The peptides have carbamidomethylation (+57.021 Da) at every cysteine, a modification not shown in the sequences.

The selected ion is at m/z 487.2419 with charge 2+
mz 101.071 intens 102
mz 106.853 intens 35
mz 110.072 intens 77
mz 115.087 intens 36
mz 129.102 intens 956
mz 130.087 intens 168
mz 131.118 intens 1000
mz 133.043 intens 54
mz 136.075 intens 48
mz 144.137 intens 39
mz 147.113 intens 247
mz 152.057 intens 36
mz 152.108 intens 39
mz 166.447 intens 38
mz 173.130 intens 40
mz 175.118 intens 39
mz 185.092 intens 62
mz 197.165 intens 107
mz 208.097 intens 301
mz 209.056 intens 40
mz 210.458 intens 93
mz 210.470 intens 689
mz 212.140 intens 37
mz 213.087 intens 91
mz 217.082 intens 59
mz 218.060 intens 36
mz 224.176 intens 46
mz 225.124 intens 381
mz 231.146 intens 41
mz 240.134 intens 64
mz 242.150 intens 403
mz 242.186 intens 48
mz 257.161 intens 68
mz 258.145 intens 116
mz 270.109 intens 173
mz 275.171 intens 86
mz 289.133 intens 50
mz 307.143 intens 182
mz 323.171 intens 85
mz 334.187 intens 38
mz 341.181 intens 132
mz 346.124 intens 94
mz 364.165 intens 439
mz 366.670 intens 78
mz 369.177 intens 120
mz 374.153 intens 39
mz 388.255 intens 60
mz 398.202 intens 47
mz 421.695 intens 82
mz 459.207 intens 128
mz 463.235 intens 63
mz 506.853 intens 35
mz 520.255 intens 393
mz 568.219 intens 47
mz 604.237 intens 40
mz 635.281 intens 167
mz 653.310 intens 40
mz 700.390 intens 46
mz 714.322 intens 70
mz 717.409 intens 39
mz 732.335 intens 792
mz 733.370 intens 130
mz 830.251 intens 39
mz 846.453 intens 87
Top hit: LQPDGVGCK (99%)
Molecular formula: C40H68N12O14S | Precursor error: -0.6 ppm | Bond coverage: 7 of 8 | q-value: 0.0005 | Precursor neutral mass: 972.469 Da
Labelled peaks:
mz,ion
147.11,y1
307.14,y2
364.17,y3
463.24,y4
520.26,y5
635.28,y6
732.34,y7
366.67,y7^2+
242.15,b2
129.10,y1-H2O
130.09,y1-NH3
289.13,y2-H2O
714.32,y7-H2O
421.70,y8-H2O^2+
225.12,b2-NH3
270.11,int(PDG)
369.18,int(PDGV)
101.07,immonium Q
133.04,immonium C(cam)

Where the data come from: Sample organism: Macrostomum lignano. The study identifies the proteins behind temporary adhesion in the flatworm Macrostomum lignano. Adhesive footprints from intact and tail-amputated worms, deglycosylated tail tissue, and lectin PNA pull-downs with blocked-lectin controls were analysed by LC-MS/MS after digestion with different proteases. The sample: strain: DV1. The digesting enzyme was trypsin. Instrument: Q Exactive (fragmentation by HCD).